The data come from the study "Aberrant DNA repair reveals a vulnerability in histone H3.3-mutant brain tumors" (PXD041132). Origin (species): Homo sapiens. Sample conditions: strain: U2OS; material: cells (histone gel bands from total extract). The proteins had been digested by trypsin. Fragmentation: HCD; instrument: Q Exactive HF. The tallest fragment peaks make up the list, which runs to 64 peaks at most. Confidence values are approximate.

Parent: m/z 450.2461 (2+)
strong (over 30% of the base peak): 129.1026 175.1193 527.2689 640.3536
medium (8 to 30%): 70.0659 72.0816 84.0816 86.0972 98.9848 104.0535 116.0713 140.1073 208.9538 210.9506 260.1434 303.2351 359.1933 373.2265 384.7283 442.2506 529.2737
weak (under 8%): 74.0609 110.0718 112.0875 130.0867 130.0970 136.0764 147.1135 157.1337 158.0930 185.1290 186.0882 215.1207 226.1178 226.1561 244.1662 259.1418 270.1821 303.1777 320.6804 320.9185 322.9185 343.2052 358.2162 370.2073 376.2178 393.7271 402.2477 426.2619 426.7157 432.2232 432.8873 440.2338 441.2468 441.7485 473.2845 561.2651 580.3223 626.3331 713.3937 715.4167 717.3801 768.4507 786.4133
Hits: {"MKISHQR": 0.99}
Monoisotopic mass: 898.4807 Da | Precursor mass error: -3.4 ppm | Intensity explained: 43% | Backbone bonds with an ion: 6 of 6 | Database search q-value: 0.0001 | Protein match: Polycomb complex protein BMI-1 (BMI1, P35226) | Observed mass: 898.478 Da | Order not fixed by the main ion series: none
Fragment ions: 84.0816: imm. K-NH3, 86.0972: imm. L/I, 104.0535: imm. M, 110.0718: imm. H, 112.0875: imm. R-NH3, 158.0930: y1-NH3, 175.1193: y1, 260.1434: b2, 303.1777: y2, 320.6804: y5^2, 373.2265: b3, 376.2178: y6-NH3^2, 384.7283: y6^2, 440.2338: y3, 441.2468: p-H2O^2, 442.2506: b4-H2O, 527.2689: y4, 640.3536: y5, 768.4507: y6